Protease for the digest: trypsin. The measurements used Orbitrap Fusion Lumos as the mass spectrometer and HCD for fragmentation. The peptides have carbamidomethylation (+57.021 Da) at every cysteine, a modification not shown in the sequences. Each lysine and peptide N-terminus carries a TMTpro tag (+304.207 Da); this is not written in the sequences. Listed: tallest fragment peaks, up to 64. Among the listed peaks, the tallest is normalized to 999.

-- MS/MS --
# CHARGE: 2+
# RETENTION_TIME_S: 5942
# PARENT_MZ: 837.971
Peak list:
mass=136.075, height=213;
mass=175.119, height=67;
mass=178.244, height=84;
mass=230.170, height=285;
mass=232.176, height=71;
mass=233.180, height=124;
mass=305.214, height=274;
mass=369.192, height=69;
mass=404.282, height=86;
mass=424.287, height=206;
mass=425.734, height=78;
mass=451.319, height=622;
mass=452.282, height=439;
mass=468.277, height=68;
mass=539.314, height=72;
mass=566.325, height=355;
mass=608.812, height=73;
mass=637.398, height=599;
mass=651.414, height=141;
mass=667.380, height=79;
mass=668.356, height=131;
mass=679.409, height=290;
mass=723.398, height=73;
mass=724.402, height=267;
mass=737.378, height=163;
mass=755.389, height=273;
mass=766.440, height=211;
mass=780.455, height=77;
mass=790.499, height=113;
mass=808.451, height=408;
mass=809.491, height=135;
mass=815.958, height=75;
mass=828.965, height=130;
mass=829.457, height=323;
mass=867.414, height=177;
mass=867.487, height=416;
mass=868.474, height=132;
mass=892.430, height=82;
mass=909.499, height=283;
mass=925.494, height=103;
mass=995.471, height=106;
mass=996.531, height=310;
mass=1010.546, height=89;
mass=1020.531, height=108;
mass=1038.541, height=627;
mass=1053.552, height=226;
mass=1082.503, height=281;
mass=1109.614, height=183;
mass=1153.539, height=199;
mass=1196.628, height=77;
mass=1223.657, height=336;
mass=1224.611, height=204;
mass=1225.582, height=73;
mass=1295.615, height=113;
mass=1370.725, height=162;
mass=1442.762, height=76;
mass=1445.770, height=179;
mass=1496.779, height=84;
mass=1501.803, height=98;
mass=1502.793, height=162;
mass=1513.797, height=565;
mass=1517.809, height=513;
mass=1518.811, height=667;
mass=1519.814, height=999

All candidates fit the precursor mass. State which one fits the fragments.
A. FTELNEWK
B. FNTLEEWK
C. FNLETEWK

Option C.

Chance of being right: 99%
Fragment annotation:
| m/z | ion |
|---|---|
| 305.21 | whole tag |
| 424.29 | a1 |
| 425.73 | y4-NH3++ |
| 451.32 | y1 |
| 452.28 | b1 |
| 566.33 | b2 |
| 637.40 | y2 |
| 651.41 | a3 |
| 679.41 | b3 |
| 766.44 | y3 |
| 780.46 | a4 |
| 808.45 | b4 |
| 828.97 | precursor-H2O++ |
| 829.46 | precursor-NH3++ |
| 867.49 | y4 |
| 909.50 | b5 |
| 996.53 | y5 |
| 1010.55 | a6 |
| 1020.53 | b6-H2O |
| 1038.54 | b6 |
| 1109.61 | y6 |
| 1196.63 | a7 |
| 1223.66 | y7 |
| 1224.61 | b7 |